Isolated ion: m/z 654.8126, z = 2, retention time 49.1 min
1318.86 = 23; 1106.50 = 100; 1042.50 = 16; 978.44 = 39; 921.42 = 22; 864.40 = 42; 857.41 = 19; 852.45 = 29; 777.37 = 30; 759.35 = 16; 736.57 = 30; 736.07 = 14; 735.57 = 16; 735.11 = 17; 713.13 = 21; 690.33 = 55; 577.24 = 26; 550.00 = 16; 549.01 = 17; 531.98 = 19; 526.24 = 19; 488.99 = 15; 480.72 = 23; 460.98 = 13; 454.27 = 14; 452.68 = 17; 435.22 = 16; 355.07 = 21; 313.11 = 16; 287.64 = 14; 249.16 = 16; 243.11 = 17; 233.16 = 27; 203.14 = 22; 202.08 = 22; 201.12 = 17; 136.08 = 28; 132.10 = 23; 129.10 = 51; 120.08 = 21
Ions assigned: 132.10 = y1, 203.14 = y2, 577.24 = b4, 690.33 = b5, 777.37 = b6, 864.40 = b7, 978.44 = b8, 1106.50 = b9, 759.35 = b6-H2O, 480.72 = b8-H2O++, 1042.50 = b9-CH4SO
Top hit: KM(ox)WDLSSNQAI, 98%
Modified residues: oxidation on M2; Molecular formula: C56H89N15O19S; Bond coverage: 7 of 10; From protein: mRNA export factor RAE1 (RAE1, P78406); Protein positions: 111-121; Observed mass: 1307.611 Da; Order not fixed by the main ion series: K1-D4

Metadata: This sample is of Homo sapiens origin. Which protease was used? None; the peptides were measured undigested.